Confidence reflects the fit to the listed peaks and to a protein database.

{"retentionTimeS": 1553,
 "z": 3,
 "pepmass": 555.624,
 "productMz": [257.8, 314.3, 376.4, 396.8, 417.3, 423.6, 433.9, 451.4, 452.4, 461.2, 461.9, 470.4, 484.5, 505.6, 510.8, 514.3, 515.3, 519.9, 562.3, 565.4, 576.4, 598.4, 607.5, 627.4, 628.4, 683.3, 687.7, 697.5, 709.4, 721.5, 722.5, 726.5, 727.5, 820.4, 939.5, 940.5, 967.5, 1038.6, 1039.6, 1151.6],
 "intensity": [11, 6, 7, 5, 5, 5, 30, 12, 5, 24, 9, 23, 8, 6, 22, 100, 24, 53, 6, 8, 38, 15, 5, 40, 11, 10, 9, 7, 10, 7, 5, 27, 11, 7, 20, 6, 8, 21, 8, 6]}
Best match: (itraq8)-AGEM(ox)TEVLPNQR
Confidence: 0.99
Also possible: none
Chemical formula: C62[13C]7H117N20[15N]O24S; Theoretical neutral mass: 1663.8506 Da; Explained intensity: 75%; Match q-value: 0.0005; Residues the ladder does not order: G2-E3, T5-E6, N10-R12
Assigned peaks:
m/z 514.3: y4
m/z 519.9: b7(2+)
m/z 627.4: y5
m/z 576.4: b8(2+)
m/z 726.5: y6
m/z 515.3: y4 M+1
m/z 461.2: b6-H2O(2+)
m/z 470.4: b6(2+)
m/z 510.8: b7-H2O(2+)
m/z 1038.6: b7
m/z 939.5: b6
m/z 727.5: y6 M+1
m/z 628.4: y5 M+1
m/z 257.8: y4(2+)
m/z 709.4: b4
m/z 1039.6: b7 M+1
m/z 376.4: b1
m/z 314.3: y5(2+)
m/z 940.5: b6 M+1
m/z 562.3: b3
m/z 1151.6: b8
m/z 417.3: y3

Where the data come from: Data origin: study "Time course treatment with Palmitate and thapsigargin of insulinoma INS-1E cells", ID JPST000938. The sample under study is from Rattus rattus. The sample: material: INS-1E insulinoma cells; strain: INS-1E. The protease here was trypsin. Peptides were fragmented with CID and the spectra were recorded on LTQ Orbitrap Velos. Low-resolution MS/MS; allow 0.5 m/z on fragment masses.